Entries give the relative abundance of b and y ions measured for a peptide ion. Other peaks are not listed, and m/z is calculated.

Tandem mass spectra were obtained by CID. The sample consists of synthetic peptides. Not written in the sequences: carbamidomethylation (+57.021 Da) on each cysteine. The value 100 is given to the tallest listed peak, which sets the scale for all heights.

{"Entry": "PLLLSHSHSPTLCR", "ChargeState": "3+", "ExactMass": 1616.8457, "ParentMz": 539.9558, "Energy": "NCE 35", "peaks": {"211.144": [17, "b2"],"224.620": [1, "y3^2"],"324.228": [16, "b3"],"367.187": [4, "y6^2"],"435.716": [4, "y7^2"],"437.312": [5, "b4"],"443.251": [12, "b8^2"],"448.234": [3, "y3"],"479.232": [7, "y8^2"],"486.767": [30, "b9^2"],"524.344": [4, "b5"],"535.293": [1, "b10^2"],"547.762": [3, "y9^2"],"549.281": [3, "y4"],"585.817": [1, "b11^2"],"591.278": [24, "y10^2"],"642.359": [1, "b12^2"],"646.334": [30, "y5"],"647.820": [43, "y11^2"],"661.403": [2, "b6"],"704.362": [100, "y12^2"],"722.374": [2, "b13^2"],"733.366": [10, "y6"],"748.435": [1, "b7"],"760.904": [27, "y13^2"],"870.425": [2, "y7"],"885.494": [3, "b8"],"957.457": [1, "y8"],"972.526": [3, "b9"]}}

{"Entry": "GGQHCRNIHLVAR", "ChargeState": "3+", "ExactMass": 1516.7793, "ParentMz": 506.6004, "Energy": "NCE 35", "peaks": {"175.119": [11, "y1"],"229.658": [9, "y4^2"],"246.156": [4, "y2"],"298.187": [38, "y5^2"],"345.224": [38, "y3"],"348.653": [4, "b6^2"],"354.729": [9, "y6^2"],"380.168": [13, "b4"],"405.675": [28, "b7^2"],"411.751": [2, "y7^2"],"458.309": [100, "y4"],"462.217": [92, "b8^2"],"489.801": [26, "y8^2"],"530.746": [87, "b9^2"],"540.198": [6, "b5"],"569.817": [77, "y9^2"],"587.288": [53, "b10^2"],"595.367": [68, "y5"],"636.823": [23, "b11^2"],"638.346": [64, "y10^2"],"672.341": [13, "b12^2"],"696.299": [6, "b6"],"702.375": [6, "y11^2"],"708.452": [9, "y6"],"810.342": [9, "b7"],"822.494": [4, "y7"],"923.426": [23, "b8"]}}

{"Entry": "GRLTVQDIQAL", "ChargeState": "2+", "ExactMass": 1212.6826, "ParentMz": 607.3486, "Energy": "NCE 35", "peaks": {"203.139": [7, "y2"],"331.198": [8, "y3"],"385.711": [1, "b7^2"],"428.262": [10, "b4"],"442.253": [10, "b8^2"],"444.282": [2, "y4"],"506.283": [21, "b9^2"],"527.330": [9, "b5"],"541.801": [100, "b10^2"],"559.309": [4, "y5"],"655.389": [11, "b6"],"687.367": [6, "y6"],"770.416": [7, "b7"],"786.436": [2, "y7"],"883.500": [26, "b8"],"1011.558": [24, "b9"],"1082.595": [2, "b10"]}}

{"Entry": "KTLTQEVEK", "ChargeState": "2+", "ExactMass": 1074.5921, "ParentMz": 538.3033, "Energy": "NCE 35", "peaks": {"230.150": [6, "b2"],"276.155": [10, "y2"],"343.234": [4, "b3"],"375.224": [13, "y3"],"423.732": [4, "y7^2"],"444.282": [4, "b4"],"465.251": [6, "b8^2"],"504.266": [6, "y4"],"632.325": [8, "y5"],"701.383": [12, "b6"],"733.373": [31, "y6"],"800.451": [12, "b7"],"846.457": [56, "y7"],"929.494": [40, "b8"],"947.504": [100, "y8"]}}

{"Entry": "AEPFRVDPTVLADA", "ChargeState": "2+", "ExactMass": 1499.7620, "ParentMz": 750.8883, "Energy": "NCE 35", "peaks": {"276.119": [4, "y3"],"389.203": [18, "y4"],"445.208": [2, "b4"],"456.732": [3, "b8^2"],"488.271": [5, "y5"],"507.256": [2, "b9^2"],"556.790": [15, "b10^2"],"589.319": [3, "y6"],"601.309": [8, "b5"],"602.322": [2, "y11^2"],"613.332": [61, "b11^2"],"648.851": [64, "b12^2"],"650.848": [49, "y12^2"],"686.372": [33, "y7"],"700.378": [17, "b6"],"706.364": [100, "b13^2"],"715.370": [7, "y13^2"],"801.399": [6, "y8"],"815.405": [36, "b7"],"900.467": [3, "y9"],"912.457": [4, "b8"],"1013.505": [8, "b9"],"1056.568": [3, "y10"],"1112.573": [74, "b10"],"1225.658": [20, "b11"],"1296.695": [3, "b12"],"1300.690": [5, "y12"]}}

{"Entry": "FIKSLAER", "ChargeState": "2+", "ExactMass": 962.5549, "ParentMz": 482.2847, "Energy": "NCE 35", "peaks": {"175.119": [5, "y1"],"261.160": [12, "b2"],"304.162": [3, "y2"],"352.208": [70, "y6^2"],"375.199": [11, "y3"],"389.255": [4, "b3"],"408.751": [15, "y7^2"],"476.287": [5, "b4"],"488.283": [16, "y4"],"575.315": [95, "y5"],"589.371": [3, "b5"],"660.408": [1, "b6"],"703.410": [100, "y6"],"789.451": [6, "b7"],"816.494": [3, "y7"]}}

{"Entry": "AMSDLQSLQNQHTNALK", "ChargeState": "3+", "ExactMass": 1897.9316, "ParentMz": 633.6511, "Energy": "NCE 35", "peaks": {"203.085": [3, "b2"],"463.246": [3, "y8^2"],"518.228": [5, "b5"],"527.275": [3, "y9^2"],"583.817": [4, "y10^2"],"627.333": [13, "y11^2"],"646.286": [2, "b6"],"683.383": [3, "y6"],"691.363": [16, "y12^2"],"747.905": [11, "y13^2"],"784.860": [1, "b14^2"],"805.418": [9, "y14^2"],"811.442": [3, "y7"],"848.934": [100, "y15^2"],"914.455": [2, "y16^2"]}}

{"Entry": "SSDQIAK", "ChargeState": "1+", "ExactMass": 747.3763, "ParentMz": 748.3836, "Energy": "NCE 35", "peaks": {"218.150": [6, "y2"],"290.098": [19, "b3"],"331.234": [52, "y3"],"418.157": [96, "b4"],"459.293": [85, "y4"],"531.241": [100, "b5"],"574.320": [53, "y5"],"602.278": [60, "b6"],"661.352": [7, "y6"]}}